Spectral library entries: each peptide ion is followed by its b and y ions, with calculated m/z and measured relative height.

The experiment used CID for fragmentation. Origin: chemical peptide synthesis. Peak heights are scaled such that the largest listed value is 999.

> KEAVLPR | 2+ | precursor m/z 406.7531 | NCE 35
175.119 30 y1
242.666 20 y4++
258.145 60 b2
272.172 100 y2
329.182 40 b3
342.706 30 y6++
385.256 220 y3
428.250 40 b4
484.324 170 y4
541.334 40 b5
555.361 829 y5
638.387 30 b6
684.404 999 y6

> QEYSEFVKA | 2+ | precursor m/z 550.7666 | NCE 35
218.150 927 y2
258.108 156 b2
317.218 265 y3
421.172 84 b3
422.216 493 y7++
464.287 999 y4
506.243 169 b8++
508.204 12 b4
593.329 385 y5
637.246 36 b5
680.361 722 y6
784.315 36 b6
843.425 578 y7
883.383 265 b7
972.467 24 y8

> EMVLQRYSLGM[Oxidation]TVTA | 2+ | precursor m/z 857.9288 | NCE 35
261.090 10 b2
360.159 30 b3
391.219 20 y4
473.243 40 b4
504.253 10 b8++
538.254 30 y5
557.782 20 y10++
560.795 30 b9++
589.305 40 b10++
595.276 230 y6
601.301 70 b5
621.811 30 y11++
662.823 70 b11++
678.353 60 y12++
708.360 200 y7
713.347 270 b12++
727.887 50 y13++
757.403 290 b6
762.881 999 b13++
793.407 70 y14++
795.392 340 y8
813.405 889 b14++
920.466 270 b7
958.455 100 y9
1007.498 340 b8
1114.556 140 y10
1120.582 779 b9
1177.603 90 b10
1242.615 110 y11
1324.639 250 b11
1355.699 60 y12
1425.687 60 b12
1454.767 20 y13
1524.755 60 b13

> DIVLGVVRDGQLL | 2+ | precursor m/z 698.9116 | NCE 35
229.118 60 b2
245.186 70 y2
328.187 120 b3
373.245 20 y3
400.735 20 y7++
426.769 10 b8++
430.266 20 y4
441.271 120 b4
478.780 30 y9++
484.282 50 b9++
498.292 80 b5
512.793 40 b10++
535.322 100 y10++
545.293 80 y5
576.822 500 b11++
584.856 220 y11++
597.361 260 b6
633.364 999 b12++
641.398 220 y12++
800.462 250 y7
852.530 200 b8
899.531 80 y8
956.552 300 y9
967.557 50 b9
1024.579 80 b10
1069.636 90 y10
1152.637 280 b11
1168.705 50 y11
1265.721 30 b12

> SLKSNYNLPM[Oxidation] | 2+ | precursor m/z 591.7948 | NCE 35
201.123 10 b2
263.106 999 y2
329.218 20 b3
376.190 180 y3
416.250 20 b4
490.233 70 y4
491.737 50 y8++
509.272 30 b9++
530.293 50 b5
548.279 10 y9++
653.296 40 y5
693.357 100 b6
767.339 20 y6
807.400 120 b7
854.371 80 y7
920.484 959 b8
982.466 70 y8

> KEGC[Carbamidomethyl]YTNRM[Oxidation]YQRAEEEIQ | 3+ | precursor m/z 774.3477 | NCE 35
260.160 26 y2
656.796 13 y10++
660.279 26 b10++
718.325 26 y6
724.308 26 b11++
734.846 13 y11++
739.308 26 b6
802.359 26 b12++
842.391 26 y13++
902.399 79 b14++
923.923 39 y14++
966.920 105 b15++
1003.938 13 y15++
1031.441 500 b16++
1032.449 473 y16++
1087.983 999 b17++
1096.970 552 y17++

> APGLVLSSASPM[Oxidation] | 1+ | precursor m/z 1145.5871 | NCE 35
438.271 37 b5
508.207 74 y5
551.355 123 b6
595.239 62 y6
638.387 123 b7
708.323 160 y7
725.419 160 b8
796.456 481 b9
807.392 12 y8
883.488 999 b10
977.497 99 y10
980.541 136 b11
1074.550 37 y11

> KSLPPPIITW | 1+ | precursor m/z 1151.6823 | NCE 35
629.366 40 y5
726.419 160 y6
733.461 50 b7
823.471 999 y7
846.545 100 b8
936.555 70 y8
947.592 130 b9

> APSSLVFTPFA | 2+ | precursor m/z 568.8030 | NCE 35
237.123 40 y2
334.176 809 y3
435.224 899 y4
456.245 100 b5
555.314 689 b6
582.292 420 y5
681.361 270 y6
702.382 999 b7
803.430 659 b8
900.483 30 b9
968.509 10 y9
1047.551 80 b10

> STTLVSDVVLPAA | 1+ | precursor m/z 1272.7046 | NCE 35
502.287 10 b5
569.366 10 y6
684.393 30 y7
704.346 20 b7
771.425 10 y8
803.415 120 b8
902.483 290 b9
1015.567 999 b10
1084.625 10 y11
1112.620 50 b11
1183.657 539 b12